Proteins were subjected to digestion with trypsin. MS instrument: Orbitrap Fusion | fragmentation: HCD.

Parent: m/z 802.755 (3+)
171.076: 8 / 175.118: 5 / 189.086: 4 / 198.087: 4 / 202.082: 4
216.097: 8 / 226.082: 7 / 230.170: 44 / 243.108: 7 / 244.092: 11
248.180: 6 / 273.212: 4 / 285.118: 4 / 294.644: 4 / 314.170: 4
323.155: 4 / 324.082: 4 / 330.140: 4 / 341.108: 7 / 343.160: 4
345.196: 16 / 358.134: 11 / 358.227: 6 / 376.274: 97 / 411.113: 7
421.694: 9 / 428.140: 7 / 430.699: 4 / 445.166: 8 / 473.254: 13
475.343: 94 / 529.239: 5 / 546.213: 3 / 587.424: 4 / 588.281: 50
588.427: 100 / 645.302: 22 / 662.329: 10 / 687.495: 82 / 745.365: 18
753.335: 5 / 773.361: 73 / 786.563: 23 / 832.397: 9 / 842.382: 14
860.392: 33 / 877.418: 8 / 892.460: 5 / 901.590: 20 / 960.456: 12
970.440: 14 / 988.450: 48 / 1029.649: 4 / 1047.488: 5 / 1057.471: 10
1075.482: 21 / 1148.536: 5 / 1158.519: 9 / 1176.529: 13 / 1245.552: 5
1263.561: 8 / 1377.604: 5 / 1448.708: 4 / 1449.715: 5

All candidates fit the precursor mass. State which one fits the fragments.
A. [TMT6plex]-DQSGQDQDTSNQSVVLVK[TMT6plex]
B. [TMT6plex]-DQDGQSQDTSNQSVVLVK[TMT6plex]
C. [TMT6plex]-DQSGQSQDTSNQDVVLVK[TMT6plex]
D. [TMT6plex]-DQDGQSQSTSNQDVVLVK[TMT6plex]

(D)
Matched fragment ions of the b and y series: 10 for A, 12 for B, 16 for C and 18 for D.

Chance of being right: 99%
Interpreted peaks: 588.427 is y3 | 376.274 is y1 | 475.343 is y2 | 687.495 is y4 | 773.361 is b5 | 588.281 is b3 | 988.450 is b7 | 230.170 is whole tag | 860.392 is b6 | 786.563 is y5 | 645.302 is b4 | 1075.482 is b8 | 901.590 is y6 | 745.365 is a5 | 345.196 is b1 | 970.440 is b7-18 | 842.382 is b6-18 | 473.254 is b2 | 1176.529 is b9 | 960.456 is a7 | 358.134 is int. NQD | 244.092 is int. QD | 1057.471 is b8-18 | 1158.519 is b9-18 | 832.397 is a6 | 1263.561 is b10 | 216.097 is int. QS | 445.166 is int. SNQD | 171.076 is int. ST-18 | 243.108 is int. NQ | 1377.604 is b11 | 1148.536 is a9 | 1047.488 is a8 | 1245.552 is b10-18 | 343.160 is int. QDV | 202.082 is int. SN | 314.170 is int. DVV | 198.087 is int. QS-18 | 330.140 is int. SNQ | 1029.649 is y7 | 189.086 is int. ST